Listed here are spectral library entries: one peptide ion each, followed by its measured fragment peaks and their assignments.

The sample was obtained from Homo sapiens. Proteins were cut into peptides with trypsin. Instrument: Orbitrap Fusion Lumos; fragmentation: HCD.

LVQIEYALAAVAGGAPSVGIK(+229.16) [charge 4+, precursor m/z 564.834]
<pre>
120.080 / 0.03
136.075 / 0.04 immonium Y
143.118 / 0.11 internal-AV-CO
157.097 / 0.08 internal-VG
167.081 / 0.07 internal-PS-H2O
171.113 / 0.03 internal-AV
178.333 / 0.04
185.092 / 0.10 internal-PS
185.165 / 0.15 a2
186.087 / 0.07 internal-AGG
213.160 / 0.05 b2
228.134 / 0.03 internal-VQ
229.130 / 0.07
230.170 / 0.07 intact tag
242.150 / 0.03 internal-QI
256.166 / 0.04 internal-ALA
257.125 / 0.06 internal-AGGA
266.150 / 0.08
311.173 / 0.03
328.200 / 0.03
341.181 / 0.03 internal-PSVG
341.220 / 0.10 b3
354.177 / 0.03
356.194 / 0.04
371.194 / 0.03 internal-QIE
376.277 / 0.76 y1
409.228 / 0.04
415.272 / 0.25 y6++
427.232 / 0.03
450.018 / 0.03
451.232 / 0.03
465.770 / 0.04
477.237 / 0.03 internal-IEYA
489.362 / 0.22 y2
491.045 / 0.04
492.030 / 0.03
498.267 / 0.03
501.289 / 0.09
509.056 / 0.03
522.270 / 0.03
536.807 / 0.03
545.381 / 0.03
546.383 / 1.00 y3
583.341 / 0.05 b5
588.271 / 0.03
605.298 / 0.03
645.452 / 0.16 y4
684.384 / 0.03
689.392 / 0.03
704.367 / 0.04
718.383 / 0.06
732.484 / 0.14 y5
742.468 / 0.03
746.413 / 0.06 b6
747.404 / 0.03
789.428 / 0.06
817.448 / 0.22 b7
829.538 / 0.27 y6
860.457 / 0.06
888.483 / 0.04
930.532 / 0.13 b8
959.523 / 0.05
1001.570 / 0.08 b9
1072.608 / 0.07 b10
</pre>
Match confidence: 99%

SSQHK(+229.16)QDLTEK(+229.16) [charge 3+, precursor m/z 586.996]
<pre>
110.071 / 0.41 immonium H
147.076 / 0.06 a2
178.328 / 0.15
221.103 / 0.10
230.170 / 1.00 intact tag
248.166 / 0.09
249.098 / 0.12
285.119 / 0.08 b3-H2O
303.190 / 0.09
303.685 / 0.06 y3++
312.196 / 0.12
313.245 / 0.11
330.270 / 0.13
360.705 / 0.06
369.709 / 0.21
376.276 / 0.46 y1
385.230 / 0.12
386.261 / 0.09
399.228 / 0.43 b5++
407.741 / 0.06
412.195 / 0.18 a4
424.733 / 0.12
425.226 / 0.30
440.189 / 0.18 b4
463.256 / 0.15 b6++
477.250 / 0.07
480.285 / 0.07
486.292 / 0.24 y8+++
495.326 / 0.09 internal-HK(+229.16)
503.254 / 0.07
505.318 / 0.44 y2
511.764 / 0.07 b7-H2O++
517.300 / 0.05
520.770 / 0.68 b7++
522.971 / 0.13
523.299 / 0.36
563.318 / 0.08
575.314 / 0.05
577.313 / 0.09 b8++
578.829 / 0.06
580.990 / 0.10 precursor-H2O+++
581.321 / 0.16 precursor-NH3+++
601.349 / 0.25 internal-K(+229.16)QD
606.366 / 0.85 y3
618.834 / 0.07 b9-H2O++
651.886 / 0.08 y7-NH3++
660.400 / 0.79 y7++
701.435 / 0.06 y4-H2O
719.449 / 0.66 y4
719.920 / 0.05 y8-H2O++
728.929 / 0.46 y8++
738.409 / 0.15 internal-HK(+229.16)QD
784.438 / 0.06
797.442 / 0.05 b5
801.424 / 0.11
834.476 / 0.42 y5
944.522 / 0.08 y6-H2O
945.504 / 0.14 y6-NH3
962.532 / 0.39 y6
1016.546 / 0.06
1162.657 / 0.08
1163.660 / 0.09
1165.663 / 0.06
1299.714 / 0.05
</pre>
Match confidence: 99%

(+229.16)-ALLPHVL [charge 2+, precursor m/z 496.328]
<pre>
110.071 / 0.14 immonium H
120.080 / 0.02
136.075 / 0.01
175.118 / 0.02
178.318 / 0.02
178.338 / 0.01
207.124 / 0.06 internal-PH-CO
209.139 / 0.01
230.170 / 0.07 intact tag
235.119 / 0.06 internal-PH
248.180 / 0.02
301.207 / 0.04 b1
312.718 / 0.04
359.253 / 0.03
367.250 / 0.20
368.230 / 0.01 y3
376.276 / 0.03
381.248 / 0.24 b5++
386.297 / 0.02 a2
414.292 / 0.20 b2
416.785 / 0.02
430.781 / 0.01 b6++
439.786 / 0.02
465.281 / 0.02 y4
499.380 / 0.03 a3
527.375 / 1.00 b3
624.428 / 0.12 b4
733.492 / 0.02 a5
761.486 / 0.05 b5
764.435 / 0.01
</pre>
Match confidence: 98%